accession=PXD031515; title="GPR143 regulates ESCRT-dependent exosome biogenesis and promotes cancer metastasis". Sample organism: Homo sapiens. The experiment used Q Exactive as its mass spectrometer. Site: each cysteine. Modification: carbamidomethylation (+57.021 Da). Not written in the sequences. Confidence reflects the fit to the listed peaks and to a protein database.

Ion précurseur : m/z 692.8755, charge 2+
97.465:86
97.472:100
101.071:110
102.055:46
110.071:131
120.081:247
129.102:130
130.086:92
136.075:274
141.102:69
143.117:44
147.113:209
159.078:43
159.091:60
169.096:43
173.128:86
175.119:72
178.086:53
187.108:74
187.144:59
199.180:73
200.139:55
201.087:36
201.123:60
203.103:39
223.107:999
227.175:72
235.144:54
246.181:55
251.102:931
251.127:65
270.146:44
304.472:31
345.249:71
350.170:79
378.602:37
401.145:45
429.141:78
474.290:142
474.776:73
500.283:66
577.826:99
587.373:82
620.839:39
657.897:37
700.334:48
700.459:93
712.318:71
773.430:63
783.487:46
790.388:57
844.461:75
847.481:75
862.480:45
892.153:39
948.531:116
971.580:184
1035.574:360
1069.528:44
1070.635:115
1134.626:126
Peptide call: SYVSTM[Oxidation]ILEVVK
Reliability: confident
PTMs: oxidation on M6; Formula: C62H105N13O20S; Theoretical neutral mass: 1383.7320 Da
Peaks accounted for:
imm E: 102.055
y1-18: 129.102
y1-17: 130.086
imm Y: 136.075
y1: 147.113
internal VS-18: 169.096
internal VS: 187.108
internal IL-28: 199.180
a2: 223.107
internal IL: 227.175
y2: 246.181
b2: 251.102
y3: 345.249
b3: 350.170
y4: 474.290
y8(2+): 474.776
y5: 587.373
y6: 700.459
y7-64: 783.487
y9-64: 971.580
y9: 1035.574
y10-64: 1070.635